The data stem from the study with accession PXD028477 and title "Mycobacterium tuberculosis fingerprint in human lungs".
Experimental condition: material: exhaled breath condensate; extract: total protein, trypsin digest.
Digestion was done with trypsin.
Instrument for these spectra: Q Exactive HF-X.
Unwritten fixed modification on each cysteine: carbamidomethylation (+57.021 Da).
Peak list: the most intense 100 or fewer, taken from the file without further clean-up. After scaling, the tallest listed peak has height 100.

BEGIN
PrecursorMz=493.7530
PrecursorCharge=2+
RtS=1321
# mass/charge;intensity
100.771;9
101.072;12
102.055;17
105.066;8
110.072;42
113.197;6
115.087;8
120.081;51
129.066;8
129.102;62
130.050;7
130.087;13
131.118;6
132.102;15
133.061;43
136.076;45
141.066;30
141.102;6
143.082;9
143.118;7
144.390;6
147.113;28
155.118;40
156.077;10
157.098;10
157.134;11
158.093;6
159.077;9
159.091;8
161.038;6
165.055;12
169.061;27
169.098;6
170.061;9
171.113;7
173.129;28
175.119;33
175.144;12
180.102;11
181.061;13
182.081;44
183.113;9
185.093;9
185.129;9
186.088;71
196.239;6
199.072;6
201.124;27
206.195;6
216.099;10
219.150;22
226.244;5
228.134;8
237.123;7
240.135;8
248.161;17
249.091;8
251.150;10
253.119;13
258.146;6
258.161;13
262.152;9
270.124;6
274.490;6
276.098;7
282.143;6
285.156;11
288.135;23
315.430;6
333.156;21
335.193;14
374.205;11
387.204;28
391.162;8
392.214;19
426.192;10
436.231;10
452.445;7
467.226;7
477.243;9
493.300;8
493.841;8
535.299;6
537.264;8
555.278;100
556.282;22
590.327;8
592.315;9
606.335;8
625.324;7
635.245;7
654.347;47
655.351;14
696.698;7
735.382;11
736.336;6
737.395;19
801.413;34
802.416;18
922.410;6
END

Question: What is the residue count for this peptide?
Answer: 9 amino acid residues.

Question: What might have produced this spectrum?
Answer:
* ANFVYGSTK, probability 99%

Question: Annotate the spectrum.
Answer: 120.081 imm. F, 129.102 y1-H2O, 130.087 y1-NH3, 136.076 imm. Y, 147.113 y1, 158.093 a2, 169.061 b2-NH3, 186.088 b2, 248.161 y2, 333.156 b3, 335.193 y3, 374.205 y4-H2O, 392.214 y4, 467.226 int(FVYG), 537.264 y5-H2O, 555.278 y5, 556.282 y5 isotope, 654.347 y6, 655.351 y6 isotope, 801.413 y7, 802.416 y7 isotope

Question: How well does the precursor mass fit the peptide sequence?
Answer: We calculate m/z 493.7507, so the error is +4.6 ppm.

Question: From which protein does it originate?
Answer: Decaprenylphosphoryl-2-keto-beta-D-erythro-pentose reductase (dprE2, P9WGS9, Mycobacterium tuberculosis), residues 156 to 164.

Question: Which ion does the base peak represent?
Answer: The peak at m/z 555.278 is y5: the last 5 residues (YGSTK), charge 1+.